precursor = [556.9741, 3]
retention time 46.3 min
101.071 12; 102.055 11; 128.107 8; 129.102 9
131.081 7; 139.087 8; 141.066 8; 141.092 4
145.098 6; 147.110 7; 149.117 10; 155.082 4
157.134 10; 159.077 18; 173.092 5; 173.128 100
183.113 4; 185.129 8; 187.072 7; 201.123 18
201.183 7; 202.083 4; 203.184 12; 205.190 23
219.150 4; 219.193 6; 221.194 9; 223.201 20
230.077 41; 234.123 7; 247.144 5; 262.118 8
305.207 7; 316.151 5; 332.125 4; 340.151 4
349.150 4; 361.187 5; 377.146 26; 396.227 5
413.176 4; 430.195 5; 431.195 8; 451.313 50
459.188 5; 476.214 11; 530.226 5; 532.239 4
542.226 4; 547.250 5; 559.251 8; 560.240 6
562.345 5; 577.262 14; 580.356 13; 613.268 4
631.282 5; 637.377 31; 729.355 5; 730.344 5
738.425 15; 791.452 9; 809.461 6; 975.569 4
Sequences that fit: {"TVDNFVALATGEK[+304.2054]": "firm"}
Elemental formula: C67[13C]7H121N18[15N]O24 | Calculated mass: 1667.9037 Da | Error: -1.9 ppm | Explained intensity: 71% | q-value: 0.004 | Source protein: Peptidyl-prolyl cis-trans isomerase (PPIB, A0A8C2NNV8) | Taxon: Capra hircus | Precursor neutral mass: 1667.900 Da
Fragment assignments: a2 = 173.13, y1 = 451.31, int DN = 230.08, y3 = 637.38, int DNF = 377.15, b2 = 201.12, int TG = 159.08, y4 = 738.43, b5 = 577.26, y2 = 580.36, int VDNF = 476.21, immonium E = 102.06, int AL-28 = 157.13, y5-18 = 791.45, b5-18 = 559.25, int AL = 185.13, int NF = 262.12, int TG-18 = 141.07, int GE = 187.07, int NF-28 = 234.12, int TG-28 = 131.08, int AT-28 = 145.10, y5 = 809.46, b5-17 = 560.24, int NFV = 361.19, int AT = 173.09, b4 = 430.20, y2-18 = 562.35, b3 = 316.15, b7-17 = 730.34, y5-18^2 = 396.23, b7-18 = 729.36, int FV = 247.14, int AT-18 = 155.08, int DN-28 = 202.08, b2-18 = 183.11, y7-18 = 975.57

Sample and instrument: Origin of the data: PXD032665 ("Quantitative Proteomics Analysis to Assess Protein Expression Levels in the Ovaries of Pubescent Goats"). The specimen is from Capra hircus. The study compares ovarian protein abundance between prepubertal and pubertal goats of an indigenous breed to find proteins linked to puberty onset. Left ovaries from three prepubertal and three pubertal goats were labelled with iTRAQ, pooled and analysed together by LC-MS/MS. Recorded for this sample: strain: Anhui white goat; material: ovary; itraq mix: prepubertal and pubertal ovaries. The proteins underwent trypsin digestion. Data were collected on Q Exactive HF.